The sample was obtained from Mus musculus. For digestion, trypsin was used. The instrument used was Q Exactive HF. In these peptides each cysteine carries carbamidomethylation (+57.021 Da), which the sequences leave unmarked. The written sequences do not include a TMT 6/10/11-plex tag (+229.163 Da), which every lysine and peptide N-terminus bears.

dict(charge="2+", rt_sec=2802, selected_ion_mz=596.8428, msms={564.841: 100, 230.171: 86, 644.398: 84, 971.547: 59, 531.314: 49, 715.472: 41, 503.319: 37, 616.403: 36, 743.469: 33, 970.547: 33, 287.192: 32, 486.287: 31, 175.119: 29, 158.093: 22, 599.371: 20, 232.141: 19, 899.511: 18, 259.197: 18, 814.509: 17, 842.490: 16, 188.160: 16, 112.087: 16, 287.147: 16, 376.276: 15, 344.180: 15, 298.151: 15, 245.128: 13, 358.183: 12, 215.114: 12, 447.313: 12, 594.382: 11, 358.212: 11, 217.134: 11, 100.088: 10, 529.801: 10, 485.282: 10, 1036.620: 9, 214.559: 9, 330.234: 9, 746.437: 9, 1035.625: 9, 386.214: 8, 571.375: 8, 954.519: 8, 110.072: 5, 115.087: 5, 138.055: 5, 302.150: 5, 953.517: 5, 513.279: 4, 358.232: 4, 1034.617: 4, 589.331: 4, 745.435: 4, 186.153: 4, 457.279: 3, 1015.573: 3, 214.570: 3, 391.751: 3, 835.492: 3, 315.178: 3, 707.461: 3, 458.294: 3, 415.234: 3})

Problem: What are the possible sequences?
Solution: GPFLVAM(ox)GR
Probability: 99%
Other candidates: none in contention

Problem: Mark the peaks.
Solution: y1 175.119 | y2 232.141 | b1 287.192 | b3 531.314 | b4 644.398 | b5 743.469 | b6 814.509 | y1-17 158.093 | y2-17 215.114 | y3-64 315.178 | y4-64 386.214 | y5-64 485.282 | y7-64 745.435 | y8-64 842.490 | a1 259.197 | a3 503.319 | a4 616.403 | a5 715.472 | precursor-64^2+ 564.841 | int PFL 358.212 | int PFLV 457.279 | imm R-17 112.087 | whole tag 230.171
Probably mixed in: GAQLFAK/2 at m/z 596.88, with b2 358.232 | y1 376.276 | y2 447.313 | b3 486.287 | y3 594.382 | b4 599.371 | b5 746.437